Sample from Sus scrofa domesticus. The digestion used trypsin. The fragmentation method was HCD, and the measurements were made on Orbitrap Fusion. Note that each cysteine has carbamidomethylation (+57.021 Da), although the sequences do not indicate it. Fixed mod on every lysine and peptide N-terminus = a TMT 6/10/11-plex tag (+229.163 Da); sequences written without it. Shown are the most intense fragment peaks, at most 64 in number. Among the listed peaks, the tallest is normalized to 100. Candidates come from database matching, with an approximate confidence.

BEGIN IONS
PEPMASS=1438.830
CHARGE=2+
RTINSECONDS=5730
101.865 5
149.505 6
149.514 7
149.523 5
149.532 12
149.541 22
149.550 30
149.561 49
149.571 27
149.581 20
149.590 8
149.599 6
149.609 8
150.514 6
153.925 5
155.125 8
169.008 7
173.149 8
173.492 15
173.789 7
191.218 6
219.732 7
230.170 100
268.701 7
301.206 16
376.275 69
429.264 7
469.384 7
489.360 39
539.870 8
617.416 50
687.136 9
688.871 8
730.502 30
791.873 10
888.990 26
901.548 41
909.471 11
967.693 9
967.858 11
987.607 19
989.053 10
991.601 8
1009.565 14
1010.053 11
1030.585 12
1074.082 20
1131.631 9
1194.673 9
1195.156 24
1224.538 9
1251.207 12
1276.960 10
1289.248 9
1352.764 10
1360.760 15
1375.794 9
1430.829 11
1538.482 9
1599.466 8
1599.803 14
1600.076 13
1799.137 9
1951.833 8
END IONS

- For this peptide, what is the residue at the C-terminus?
  K (lysine).

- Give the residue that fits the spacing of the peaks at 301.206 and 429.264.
  Subtraction gives 128.058, which matches the residue mass of glutamine (Q) (128.059).

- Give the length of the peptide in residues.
  It has 16 residues.

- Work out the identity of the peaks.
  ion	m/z
y1	376.275
y2	489.360
y3	617.416
y4	730.502
y6	987.607
y9	1360.760
b1	301.206
b2	429.264
b4	901.548
b5	1030.585
b9++	888.990
b11++	1009.565
b12++	1074.082
b15++	1251.207
whole tag	230.170

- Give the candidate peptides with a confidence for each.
  AQKDEEKMEIQEIQLK (99%)